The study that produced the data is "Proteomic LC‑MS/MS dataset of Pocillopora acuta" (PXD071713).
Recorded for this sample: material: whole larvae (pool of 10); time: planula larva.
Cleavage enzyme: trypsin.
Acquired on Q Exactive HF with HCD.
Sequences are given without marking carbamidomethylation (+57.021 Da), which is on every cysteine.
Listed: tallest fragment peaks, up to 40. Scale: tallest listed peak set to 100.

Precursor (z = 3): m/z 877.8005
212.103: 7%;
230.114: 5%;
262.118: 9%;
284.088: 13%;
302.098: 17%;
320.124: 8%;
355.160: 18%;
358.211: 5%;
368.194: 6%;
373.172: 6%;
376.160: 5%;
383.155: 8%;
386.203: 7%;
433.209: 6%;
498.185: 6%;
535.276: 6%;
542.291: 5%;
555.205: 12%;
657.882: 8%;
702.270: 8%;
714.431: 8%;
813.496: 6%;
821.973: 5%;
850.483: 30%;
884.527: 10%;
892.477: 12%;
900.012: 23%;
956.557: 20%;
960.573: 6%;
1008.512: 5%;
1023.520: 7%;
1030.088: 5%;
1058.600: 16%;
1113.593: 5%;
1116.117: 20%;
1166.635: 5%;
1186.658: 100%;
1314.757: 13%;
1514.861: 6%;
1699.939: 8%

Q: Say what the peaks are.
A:
y6	714.431
y7	813.496
y8	960.573
y10	1186.658
y11	1314.757
y11(2+)	657.882
y13	1514.861
y15(2+)	821.973
y16	1699.939
y16(2+)	850.483
y17(2+)	900.012
y18(2+)	956.557
y19(2+)	1030.088
y20(2+)	1058.600
y21(2+)	1116.117
b3	302.098
b20(2+)	1023.520
b3-H2O	284.088
b4-H2O	383.155
b5-H2O	498.185
b6-H2O	555.205
b7-H2O	702.270
internal-DGF	320.124
internal-DGFL	433.209

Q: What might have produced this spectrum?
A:
- EGDVDGFLVGGASLKPEFVQIINAR (confidence 99%)

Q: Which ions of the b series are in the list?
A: b3 and b20.